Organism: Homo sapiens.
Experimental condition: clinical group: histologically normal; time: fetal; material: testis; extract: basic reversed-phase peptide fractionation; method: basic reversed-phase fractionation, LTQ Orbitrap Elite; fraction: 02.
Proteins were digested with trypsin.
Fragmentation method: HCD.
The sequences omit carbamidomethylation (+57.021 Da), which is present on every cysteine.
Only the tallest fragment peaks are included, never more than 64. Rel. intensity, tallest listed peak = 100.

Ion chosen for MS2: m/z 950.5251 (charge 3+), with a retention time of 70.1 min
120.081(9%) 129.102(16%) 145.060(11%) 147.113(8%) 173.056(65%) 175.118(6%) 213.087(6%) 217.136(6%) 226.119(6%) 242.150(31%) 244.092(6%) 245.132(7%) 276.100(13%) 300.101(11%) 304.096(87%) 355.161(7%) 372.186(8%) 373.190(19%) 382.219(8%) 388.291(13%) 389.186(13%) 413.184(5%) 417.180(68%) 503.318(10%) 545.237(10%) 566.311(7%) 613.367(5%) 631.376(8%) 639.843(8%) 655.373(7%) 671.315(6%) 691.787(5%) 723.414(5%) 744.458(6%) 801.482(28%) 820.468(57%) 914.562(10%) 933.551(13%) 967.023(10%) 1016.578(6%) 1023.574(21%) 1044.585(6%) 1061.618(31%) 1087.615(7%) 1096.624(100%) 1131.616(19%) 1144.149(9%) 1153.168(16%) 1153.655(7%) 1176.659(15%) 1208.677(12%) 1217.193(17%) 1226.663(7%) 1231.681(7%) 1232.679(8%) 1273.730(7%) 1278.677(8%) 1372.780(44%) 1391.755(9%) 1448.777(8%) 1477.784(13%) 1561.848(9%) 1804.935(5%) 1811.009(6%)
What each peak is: immonium F = 120.081 | y1-H2O = 129.102 | a1 = 145.060 | y1 = 147.113 | b1 = 173.056 | DP internal = 213.087 | MI-CO internal = 217.136 | PGA internal = 226.119 | IQ internal = 242.150 | QD internal = 244.092 | MI internal = 245.132 | a2 = 276.100 | b2 = 304.096 | QDK internal = 372.186 | MIQ internal = 373.190 | PGAR internal = 382.219 | y3 = 388.291 | a3 = 389.186 | b3 = 417.180 | y4 = 503.318 | b4 = 545.237 | y5-H2O = 613.367 | y5 = 631.376 | y6 = 744.458 | y7 = 801.482 | y8 = 914.562 | y20-H2O 2+ = 1087.615 | y20 2+ = 1096.624 | y21 2+ = 1153.168 | y10 = 1176.659 | y22-NH3 2+ = 1208.677 | y22 2+ = 1217.193 | y23 2+ = 1273.730 | y12 = 1372.780 | b13 = 1477.784
Candidates:
  [+43.0058]-EMIQLPGARPILDPVDFLGLQDKIK: 0.99
Precursor error: +0.5 ppm
Intensity explained: 69%
Bonds covered: 14 of 24
Observed mass: 2848.553 Da